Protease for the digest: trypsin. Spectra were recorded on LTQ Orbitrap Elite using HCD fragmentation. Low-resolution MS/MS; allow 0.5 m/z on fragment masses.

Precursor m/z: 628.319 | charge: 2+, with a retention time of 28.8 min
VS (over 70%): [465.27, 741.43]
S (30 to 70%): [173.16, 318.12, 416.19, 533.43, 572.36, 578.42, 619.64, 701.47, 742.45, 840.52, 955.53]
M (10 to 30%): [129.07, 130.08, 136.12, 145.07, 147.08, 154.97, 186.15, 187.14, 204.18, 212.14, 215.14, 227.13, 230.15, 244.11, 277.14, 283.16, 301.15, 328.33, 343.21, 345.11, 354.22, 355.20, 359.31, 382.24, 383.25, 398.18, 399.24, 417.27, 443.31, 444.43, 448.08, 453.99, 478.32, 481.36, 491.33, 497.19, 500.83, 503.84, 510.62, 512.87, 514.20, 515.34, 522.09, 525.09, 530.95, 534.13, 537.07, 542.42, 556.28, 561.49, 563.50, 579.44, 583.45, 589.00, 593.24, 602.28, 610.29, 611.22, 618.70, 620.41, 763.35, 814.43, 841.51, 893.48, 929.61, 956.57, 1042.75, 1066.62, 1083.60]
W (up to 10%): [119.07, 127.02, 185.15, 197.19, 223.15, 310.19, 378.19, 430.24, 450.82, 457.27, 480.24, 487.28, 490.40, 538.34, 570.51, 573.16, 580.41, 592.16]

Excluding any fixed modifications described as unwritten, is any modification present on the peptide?
No, there is none to report.

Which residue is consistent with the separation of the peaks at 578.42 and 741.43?
The gap comes to 163.01. The residue that fits is tyrosine (Y), residue mass 163.06.

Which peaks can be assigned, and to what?
147.08 y1 +K; 204.18 y2 +G; 318.12 y3 +N; 465.27 y4 +F; 578.42 y5 +L; 741.43 y6 +Y; 840.52 y7 +V; 955.53 y8 +D; 478.32 y8^2; 1083.60 y9 +Q; 542.42 y9^2; 173.16 b2 +AT; 301.15 b3 +Q; 416.19 b4 +D; 515.34 b5 +V; 186.15 y2-H2O; 187.14 y2-NH3; 283.16 b3-H2O; 398.18 b4-H2O; 145.07 a2; 619.64 precursor-H2O^2; 136.12 immonium Y; 417.27 b4 isotope; 579.44 y5 isotope; 742.45 y6 isotope; 841.51 y7 isotope; 956.57 y8 isotope

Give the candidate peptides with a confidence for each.
1. ATQDVYLFNGK (high, 99%)

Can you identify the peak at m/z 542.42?
That peak, m/z 542.42, is y9^2: the last 9 residues (QDVYLFNGK), charge 2+.

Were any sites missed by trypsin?
Zero missed sites.

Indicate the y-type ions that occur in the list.
y1, y2, y3, y4, y5, y6, y7, y8 and y9.

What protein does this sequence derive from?
Uncharacterized protein (Ccel_1475, B8I203, Ruminiclostridium cellulolyticum), residues 273 to 283.